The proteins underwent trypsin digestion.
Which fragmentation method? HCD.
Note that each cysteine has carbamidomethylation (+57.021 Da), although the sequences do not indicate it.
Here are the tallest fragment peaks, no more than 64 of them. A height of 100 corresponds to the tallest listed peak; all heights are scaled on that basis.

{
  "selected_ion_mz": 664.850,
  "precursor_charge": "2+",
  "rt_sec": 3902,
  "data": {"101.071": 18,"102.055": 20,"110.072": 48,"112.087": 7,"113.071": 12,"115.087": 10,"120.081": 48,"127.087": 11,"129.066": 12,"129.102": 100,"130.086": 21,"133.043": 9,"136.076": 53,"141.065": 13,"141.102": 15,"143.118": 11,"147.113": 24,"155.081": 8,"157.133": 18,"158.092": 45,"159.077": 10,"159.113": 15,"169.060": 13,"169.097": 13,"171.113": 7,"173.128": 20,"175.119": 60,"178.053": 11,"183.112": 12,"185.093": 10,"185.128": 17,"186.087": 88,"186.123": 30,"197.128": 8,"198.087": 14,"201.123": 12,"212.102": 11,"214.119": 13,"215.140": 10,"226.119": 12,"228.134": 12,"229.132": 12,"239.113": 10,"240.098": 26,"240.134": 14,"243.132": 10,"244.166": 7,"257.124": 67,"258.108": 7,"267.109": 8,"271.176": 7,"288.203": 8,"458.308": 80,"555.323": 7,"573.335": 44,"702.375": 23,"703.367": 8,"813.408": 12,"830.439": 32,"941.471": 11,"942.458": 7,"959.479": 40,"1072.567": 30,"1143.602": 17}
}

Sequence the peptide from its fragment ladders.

The precursor at m/z 664.850, charge 2+, has a neutral mass of 1327.685 Da.

Stepping through the y ions from the C-terminus, beginning from water plus a proton (19.018):
y1 175.119: +156.101 = R
y2 288.203: +113.084 = L/I
y4 458.308: +170.105 = possibly A + V, or G + L/I
y5 573.335: +115.027 = maybe D
y6 702.375: +129.040 = E
y7 830.439: +128.064 = Q
y8 959.479: +129.040 = E
y9 1072.567: +113.088 = L/I
y10 1143.602: +71.035 = A
Whole peptide (MH+) minus the last y ion: 185.09 = possibly A + N, or G + Q

Starting from a proton (1.007), the b series reads from the N-terminus:
b2 186.087: +185.080 = possibly A + N, or G + Q
b3 257.124: +71.037 = A

Together the steps give (185.080 Da)ALEQE(115.027 Da)(170.105 Da)LR, with each open stretch written as its mass. I and L are not distinguished.

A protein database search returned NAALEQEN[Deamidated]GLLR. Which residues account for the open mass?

185.080 Da is NA, whose residues add up to 185.080.
115.027 Da is N[Deamidated], whose residues add up to 115.027.
170.105 Da is GL, whose residues add up to 170.106.
Total: 1327.673 Da calculated, 1327.685 Da from the precursor.

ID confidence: 90%
Ions assigned: 101.071 [immonium Q], 102.055 [immonium E], 112.087 [immonium R-17], 143.118 [int(GL-28)], 157.133 [int(AL-28)], 158.092 [a2], 169.060 [b2-17], 171.113 [int(GL)], 175.119 [y1], 185.128 [int(AL)], 186.087 [b2], 215.140 [int(LE-28)], 229.132 [a3], 239.113 [b3-18], 240.098 [b3-17], 243.132 [int(LE)], 257.124 [b3], 258.108 [int(EQ)], 271.176 [y2-17], 288.203 [y2], 458.308 [y4], 573.335 [y5], 702.375 [y6], 813.408 [y7-17], 830.439 [y7], 941.471 [y8-18], 942.458 [y8-17], 959.479 [y8], 1072.567 [y9], 1143.602 [y10]